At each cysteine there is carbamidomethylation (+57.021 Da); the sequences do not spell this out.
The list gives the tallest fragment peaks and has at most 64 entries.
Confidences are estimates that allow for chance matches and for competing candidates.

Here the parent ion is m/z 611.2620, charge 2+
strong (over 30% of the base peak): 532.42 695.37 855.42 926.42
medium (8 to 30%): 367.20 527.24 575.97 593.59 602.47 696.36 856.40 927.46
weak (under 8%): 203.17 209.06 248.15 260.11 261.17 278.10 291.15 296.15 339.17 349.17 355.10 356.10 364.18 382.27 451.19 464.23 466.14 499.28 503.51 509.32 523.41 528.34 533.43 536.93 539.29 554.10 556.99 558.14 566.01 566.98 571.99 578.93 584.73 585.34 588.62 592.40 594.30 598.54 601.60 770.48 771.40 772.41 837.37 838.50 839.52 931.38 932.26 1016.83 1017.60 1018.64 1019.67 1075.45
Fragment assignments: 291.15 = y3 +SGK; 451.19 = y4 +C; 695.37 = y6 +PF; 855.42 = y7 +C; 926.42 = y8 +A; 532.42 = y9(2+) +H; 575.97 = y10(2+) +S; 296.15 = b3 +ASH; 367.20 = b4 +A; 527.24 = b5 +C; 771.40 = b7 +PF; 931.38 = b8 +C; 1075.45 = b10 +SG; 837.37 = y7-18; 278.10 = b3-18; 349.17 = b4-18; 509.32 = b5-18; 339.17 = a4; 499.28 = a5; 602.47 = precursor-18(2+); 528.34 = b5 iso1; 696.36 = y6 iso1; 772.41 = b7 iso1; 856.40 = y7 iso1; 927.46 = y8 iso1; 932.26 = b8 iso1
Top hit: ASHACPFCSGK
How sure: confident, 99%
Molecular formula: C50H76N16O16S2
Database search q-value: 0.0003
Species: Bacillus subtilis
Precursor neutral mass: 1220.509 Da
Specificity: one end was not made by the enzyme
Residues whose order the peaks leave open: P6-F7, S9-G10

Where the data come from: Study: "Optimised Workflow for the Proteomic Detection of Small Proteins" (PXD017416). The sample was sourced from Bacillus subtilis subsp. subtilis str. 168. Sample conditions: strain: 168 trp+; material: cells (intracellular proteins); extract: Arg-C digest; method: LTQ Orbitrap Elite, CID. Ions fragmented via CID. Fragment m/z values are accurate only to about 0.5.